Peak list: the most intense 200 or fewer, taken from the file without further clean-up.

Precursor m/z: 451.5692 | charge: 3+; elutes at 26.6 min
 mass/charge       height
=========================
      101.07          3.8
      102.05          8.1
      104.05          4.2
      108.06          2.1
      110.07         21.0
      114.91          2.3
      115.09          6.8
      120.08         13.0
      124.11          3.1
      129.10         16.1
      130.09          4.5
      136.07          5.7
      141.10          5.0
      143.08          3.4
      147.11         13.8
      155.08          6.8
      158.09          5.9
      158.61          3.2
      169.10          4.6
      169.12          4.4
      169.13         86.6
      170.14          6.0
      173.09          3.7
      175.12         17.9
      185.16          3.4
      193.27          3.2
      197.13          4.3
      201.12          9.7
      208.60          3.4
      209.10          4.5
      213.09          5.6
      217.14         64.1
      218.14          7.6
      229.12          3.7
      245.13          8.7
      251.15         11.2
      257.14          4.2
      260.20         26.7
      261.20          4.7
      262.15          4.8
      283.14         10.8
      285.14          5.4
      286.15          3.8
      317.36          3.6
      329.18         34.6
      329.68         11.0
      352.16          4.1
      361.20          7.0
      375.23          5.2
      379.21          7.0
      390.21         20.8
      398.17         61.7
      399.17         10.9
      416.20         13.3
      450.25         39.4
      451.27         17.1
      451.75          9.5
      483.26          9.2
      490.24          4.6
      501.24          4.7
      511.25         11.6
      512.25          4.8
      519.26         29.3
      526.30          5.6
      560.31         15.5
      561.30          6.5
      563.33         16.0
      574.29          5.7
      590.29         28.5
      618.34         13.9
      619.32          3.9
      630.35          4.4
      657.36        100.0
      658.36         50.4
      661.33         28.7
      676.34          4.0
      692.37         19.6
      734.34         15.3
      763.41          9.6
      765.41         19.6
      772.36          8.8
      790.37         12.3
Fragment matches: immonium Q 101.07, immonium E 102.05, immonium H 110.07, y1-NH3 158.09, y1 175.12, b2 251.15, b3-H2O 361.20, b3 379.21, y3 390.21, y4-H2O 501.24, y4 519.26, b5 563.33, y5 590.29, y6 661.33, b6 692.37, b7 763.41, y7-H2O 772.36, y7 790.37
Ranking:
1. HLQALEAAESQR - secure
PTMs: none
Formula: C56H93N19O20
Precursor mass error: +1.0 ppm
Explained intensity: 23%
Backbone bonds with an ion: 8 of 11
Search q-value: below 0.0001
From protein: Uncharacterized protein (TGME49_207370, S8GKV7)
Position in protein: 472-483
Species: Toxoplasma gondii
Residues whose order the peaks leave open: H1-L2, A4-L5, S10-Q11

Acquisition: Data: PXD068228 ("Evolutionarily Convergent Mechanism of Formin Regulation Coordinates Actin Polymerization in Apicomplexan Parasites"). This sample is of Toxoplasma gondii ME49 origin. Conditions of this sample: strain: ME49; extract: in-gel tryptic digest. The proteins had been digested by trypsin. Data were collected on Orbitrap Eclipse.